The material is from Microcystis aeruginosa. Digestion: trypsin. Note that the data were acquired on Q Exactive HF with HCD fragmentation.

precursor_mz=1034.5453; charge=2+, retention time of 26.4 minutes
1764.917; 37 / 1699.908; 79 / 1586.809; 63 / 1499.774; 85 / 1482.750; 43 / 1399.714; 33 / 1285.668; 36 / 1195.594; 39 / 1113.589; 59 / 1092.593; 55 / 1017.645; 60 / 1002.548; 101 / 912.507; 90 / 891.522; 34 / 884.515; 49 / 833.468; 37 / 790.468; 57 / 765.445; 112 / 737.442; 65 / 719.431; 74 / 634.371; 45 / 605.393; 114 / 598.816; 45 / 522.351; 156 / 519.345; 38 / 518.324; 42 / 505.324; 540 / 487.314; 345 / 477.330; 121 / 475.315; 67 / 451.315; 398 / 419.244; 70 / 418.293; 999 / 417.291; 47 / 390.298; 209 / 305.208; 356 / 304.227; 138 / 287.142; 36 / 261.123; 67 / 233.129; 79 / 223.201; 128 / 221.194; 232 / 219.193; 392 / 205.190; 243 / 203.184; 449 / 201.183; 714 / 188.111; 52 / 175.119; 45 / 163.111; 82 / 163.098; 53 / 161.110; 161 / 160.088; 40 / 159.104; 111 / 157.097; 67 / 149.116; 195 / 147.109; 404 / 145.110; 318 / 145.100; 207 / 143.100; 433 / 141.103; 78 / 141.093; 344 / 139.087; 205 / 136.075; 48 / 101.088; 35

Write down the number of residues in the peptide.
13 residues.

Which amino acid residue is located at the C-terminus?
K = lysine.

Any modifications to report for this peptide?
Yes. Modification entry: an iTRAQ 8-plex tag on the N-terminus, oxidation on M11 and an iTRAQ 8-plex tag on K13.

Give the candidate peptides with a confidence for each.
  [iTRAQ8plex]-LSPYFSNTANM[Oxidation]AK[iTRAQ8plex] | high

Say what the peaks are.
  136.08 Imm-Y
  305.21 tag ion
  390.30 a1
  418.29 b1
  451.32 y1
  477.33 a2
  487.31 b2-H2O
  505.32 b2
  522.35 y2
  605.39 y3-CH4SO
  719.43 y4-CH4SO
  737.44 a4
  765.45 b4
  790.47 y5-CH4SO
  884.52 a5
  912.51 b5
  1002.55 precursor-CH4SO^2+
  1092.59 y8-CH4SO
  1113.59 b7
  1285.67 b9
  1399.71 b10
  1482.75 b11-CH4SO
  1499.77 y11-CH4SO
  1586.81 y12-CH4SO

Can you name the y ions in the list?
y1 and y2.

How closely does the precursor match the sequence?
The mass error is -7.7 ppm, as the calculated m/z is 1034.5533.